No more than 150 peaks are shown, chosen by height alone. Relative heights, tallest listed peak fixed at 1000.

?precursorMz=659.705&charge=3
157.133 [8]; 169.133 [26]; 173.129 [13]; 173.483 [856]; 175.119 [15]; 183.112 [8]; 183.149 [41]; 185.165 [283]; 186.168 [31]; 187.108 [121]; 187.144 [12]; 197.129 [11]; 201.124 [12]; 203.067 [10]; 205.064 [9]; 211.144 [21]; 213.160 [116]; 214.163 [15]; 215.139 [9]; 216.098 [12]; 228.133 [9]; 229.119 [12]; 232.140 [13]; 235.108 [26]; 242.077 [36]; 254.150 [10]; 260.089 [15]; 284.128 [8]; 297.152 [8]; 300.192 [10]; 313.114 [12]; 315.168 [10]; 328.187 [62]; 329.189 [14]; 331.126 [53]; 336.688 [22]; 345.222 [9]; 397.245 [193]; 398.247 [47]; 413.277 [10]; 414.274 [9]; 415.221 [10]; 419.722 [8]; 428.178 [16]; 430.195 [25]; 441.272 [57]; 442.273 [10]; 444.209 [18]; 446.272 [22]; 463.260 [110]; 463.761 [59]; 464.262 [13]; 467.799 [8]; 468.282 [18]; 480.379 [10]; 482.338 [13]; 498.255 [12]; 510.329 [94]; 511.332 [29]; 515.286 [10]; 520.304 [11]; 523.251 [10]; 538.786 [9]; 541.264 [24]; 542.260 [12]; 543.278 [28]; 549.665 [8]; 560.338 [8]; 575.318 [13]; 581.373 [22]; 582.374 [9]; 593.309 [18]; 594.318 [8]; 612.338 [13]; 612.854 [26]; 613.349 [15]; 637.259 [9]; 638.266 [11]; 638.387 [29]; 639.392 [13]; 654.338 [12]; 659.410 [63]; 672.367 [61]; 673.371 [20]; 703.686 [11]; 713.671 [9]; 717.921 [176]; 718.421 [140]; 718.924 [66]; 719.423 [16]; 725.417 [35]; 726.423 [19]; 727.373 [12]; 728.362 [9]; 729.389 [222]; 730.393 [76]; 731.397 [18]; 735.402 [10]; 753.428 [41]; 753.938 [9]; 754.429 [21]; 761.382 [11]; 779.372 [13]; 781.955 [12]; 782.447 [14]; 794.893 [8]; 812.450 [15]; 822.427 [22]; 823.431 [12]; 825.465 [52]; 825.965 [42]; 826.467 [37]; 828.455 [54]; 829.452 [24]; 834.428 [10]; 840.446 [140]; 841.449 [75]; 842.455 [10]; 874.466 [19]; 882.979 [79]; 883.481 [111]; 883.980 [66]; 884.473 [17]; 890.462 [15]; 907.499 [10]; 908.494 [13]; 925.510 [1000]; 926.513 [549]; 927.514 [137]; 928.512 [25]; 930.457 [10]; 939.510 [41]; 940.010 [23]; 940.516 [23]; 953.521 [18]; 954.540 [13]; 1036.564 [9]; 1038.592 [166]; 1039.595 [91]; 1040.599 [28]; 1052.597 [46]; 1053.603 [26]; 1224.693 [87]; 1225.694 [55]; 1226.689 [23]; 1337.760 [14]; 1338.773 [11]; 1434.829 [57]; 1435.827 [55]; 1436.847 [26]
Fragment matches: y1 = 175.119, y2 = 232.140, y3 = 345.222, y4 = 446.272, y5 = 575.318, y6 = 672.367, y6^2 = 336.688, y7 = 729.389, y8 = 828.455, y9 = 925.510, y9^2 = 463.260, y10 = 1038.592, y11 = 1224.693, y11^2 = 612.854, y13 = 1434.829, y13^2 = 717.921, y15^2 = 781.955, y16^2 = 825.465, y17^2 = 882.979, b2 = 213.160, b3 = 328.187, b4 = 415.221, b6 = 543.278, b9 = 939.510, b10 = 1052.597, y9-H2O = 907.499, y9-NH3 = 908.494, y17-NH3^2 = 874.466, b8-H2O = 735.402, a2 = 185.165, a3 = 300.192, a6 = 515.286, int(PV-CO) = 169.133, int(PI-CO) = 183.149, int(TL-CO) = 187.144, int(PV) = 197.129, int(LD-CO) = 201.124, int(DS) = 203.067, int(PI) = 211.144, int(TL) = 215.139, int(SGA) = 216.098, int(LD) = 229.119, int(DSG-H2O) = 242.077, int(PVG) = 254.150, int(DSG) = 260.089, int(DSGA) = 331.126, int(PIK[Carboxymethyl]) = 397.245, int(IK[Carboxymethyl]I) = 413.277, int(APIK[Carboxymethyl]) = 468.282, int(PETLG) = 498.255, int(PIK[Carboxymethyl]I) = 510.329, a2 isotope = 186.168, b2 isotope = 214.163, b3 isotope = 329.189, int(PIK[Carboxymethyl]) isotope = 398.247, y9^2 isotope = 463.761, y9^2 2nd isotope = 464.262, int(PIK[Carboxymethyl]I) isotope = 511.332, y6 isotope = 673.371, y13^2 isotope = 718.421, y13^2 2nd isotope = 718.924, y13^2 3rd isotope = 719.423, y7 isotope = 730.393, y7 2nd isotope = 731.397, y16^2 isotope = 825.965, y16^2 2nd isotope = 826.467, y8 isotope = 829.452, y17^2 isotope = 883.481, y17^2 2nd isotope = 883.980, y9 isotope = 926.513, y9 2nd isotope = 927.514, y9 3rd isotope = 928.512, b9 isotope = 940.516, y10 isotope = 1039.595, y10 2nd isotope = 1040.599, b10 isotope = 1053.603, y11 isotope = 1225.694, y11 2nd isotope = 1226.689, y13 isotope = 1435.827
Plausible peptides:
- VLDSGAPIK[Carboxymethyl]IPVGPETLGR | 75%
Precursor neutral mass: 1976.093 Da

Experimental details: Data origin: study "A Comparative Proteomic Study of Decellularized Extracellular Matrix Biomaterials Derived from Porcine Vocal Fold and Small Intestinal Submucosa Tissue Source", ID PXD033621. The sample derives from Sus scrofa. Conditions of this sample: material: vocal fold; treatment: native (not decellularized). Digested with trypsin. Mass spectrometer: Orbitrap Fusion.